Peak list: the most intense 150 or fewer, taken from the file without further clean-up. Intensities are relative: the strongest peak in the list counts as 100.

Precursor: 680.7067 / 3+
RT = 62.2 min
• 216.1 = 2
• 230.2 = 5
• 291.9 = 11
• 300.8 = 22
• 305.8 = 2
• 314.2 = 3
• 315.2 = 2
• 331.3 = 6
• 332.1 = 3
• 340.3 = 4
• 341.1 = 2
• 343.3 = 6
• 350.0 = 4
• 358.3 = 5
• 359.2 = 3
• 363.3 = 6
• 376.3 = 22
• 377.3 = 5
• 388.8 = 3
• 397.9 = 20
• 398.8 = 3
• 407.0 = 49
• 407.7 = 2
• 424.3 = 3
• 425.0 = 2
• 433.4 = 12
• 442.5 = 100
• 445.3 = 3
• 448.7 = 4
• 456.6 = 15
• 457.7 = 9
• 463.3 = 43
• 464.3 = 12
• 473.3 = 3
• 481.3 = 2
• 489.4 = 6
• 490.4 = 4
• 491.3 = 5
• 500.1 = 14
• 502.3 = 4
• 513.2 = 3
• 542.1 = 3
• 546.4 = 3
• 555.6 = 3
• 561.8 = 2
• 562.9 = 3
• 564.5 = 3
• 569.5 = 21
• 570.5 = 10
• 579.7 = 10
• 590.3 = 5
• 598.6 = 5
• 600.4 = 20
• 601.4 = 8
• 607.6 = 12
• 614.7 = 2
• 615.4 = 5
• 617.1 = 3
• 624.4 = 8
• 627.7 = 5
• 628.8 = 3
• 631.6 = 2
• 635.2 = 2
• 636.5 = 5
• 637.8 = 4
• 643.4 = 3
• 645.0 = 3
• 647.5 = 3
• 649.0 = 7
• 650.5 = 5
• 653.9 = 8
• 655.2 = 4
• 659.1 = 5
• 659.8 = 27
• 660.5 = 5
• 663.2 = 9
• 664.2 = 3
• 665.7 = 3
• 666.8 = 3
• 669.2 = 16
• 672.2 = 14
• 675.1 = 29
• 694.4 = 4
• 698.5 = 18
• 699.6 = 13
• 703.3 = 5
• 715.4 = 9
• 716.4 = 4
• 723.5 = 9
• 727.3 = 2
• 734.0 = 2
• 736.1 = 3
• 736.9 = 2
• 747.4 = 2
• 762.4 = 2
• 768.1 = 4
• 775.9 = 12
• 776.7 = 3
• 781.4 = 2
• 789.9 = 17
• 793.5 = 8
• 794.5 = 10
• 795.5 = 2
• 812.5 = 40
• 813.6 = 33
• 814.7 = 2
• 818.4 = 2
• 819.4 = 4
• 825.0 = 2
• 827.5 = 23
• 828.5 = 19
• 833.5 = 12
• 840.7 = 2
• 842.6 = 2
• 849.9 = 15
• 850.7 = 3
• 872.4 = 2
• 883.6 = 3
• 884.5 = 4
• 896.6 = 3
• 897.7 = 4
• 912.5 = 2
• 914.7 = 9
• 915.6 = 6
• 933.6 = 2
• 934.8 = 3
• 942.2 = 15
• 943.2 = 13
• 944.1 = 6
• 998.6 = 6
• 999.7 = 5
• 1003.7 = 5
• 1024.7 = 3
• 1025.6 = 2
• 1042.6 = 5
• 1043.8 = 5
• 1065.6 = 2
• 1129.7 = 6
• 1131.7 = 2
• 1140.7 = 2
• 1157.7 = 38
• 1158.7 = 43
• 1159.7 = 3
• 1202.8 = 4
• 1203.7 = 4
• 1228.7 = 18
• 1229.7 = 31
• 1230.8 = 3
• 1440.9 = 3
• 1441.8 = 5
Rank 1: (+229.16)-ILIEESQDAPDHSK(+229.16) (0.99)
Modifications: a TMT 6/10/11-plex tag on the N-terminus and a TMT 6/10/11-plex tag on K14
Molecular formula: C83[13C]8H148N20[15N]2O30
Calculated mass: 2039.0941 Da
Error: +2.1 ppm
Matched intensity: 47%
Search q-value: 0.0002
Protein match: Transcription factor E2F7 (E2F7, Q96AV8)
Explained peaks:
376.3 y1
463.3 y2
600.4 y3
300.8 y3(2+)
715.4 y4
812.5 y5
407.0 y5(2+)
883.6 y6
442.5 y6(2+)
998.6 y7
500.1 y7(2+)
607.6 y9(2+)
672.2 y10(2+)
849.9 y13(2+)
343.3 b1
569.5 b3
698.5 b4
827.5 b5
914.7 b6
1042.6 b7
1157.7 b8
579.7 b8(2+)
1228.7 b9
445.3 y2-H2O
794.5 y5-H2O
675.1 precursor-H2O(3+)
377.3 y1 isotope
464.3 y2 isotope
570.5 b3 isotope
601.4 y3 isotope
716.4 y4 isotope
915.6 b6 isotope
999.7 y7 isotope

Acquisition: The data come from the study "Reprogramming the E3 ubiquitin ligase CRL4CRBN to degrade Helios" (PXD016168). Material from Homo sapiens was analysed. Sample details: run type: fraction series; strain: Jurkat; material: cells; health: T-cell acute lymphoblastic leukemia cell line; time: 4 hours; tmt channels: vehicle (DMSO) x3, ALV1 1 µM, ALV2 1 µM; fraction: 15. Protease for the digest: trypsin. Precursors were fragmented using CID; instrument: Orbitrap Fusion Lumos. MS2 resolution: low (0.5 m/z tolerance).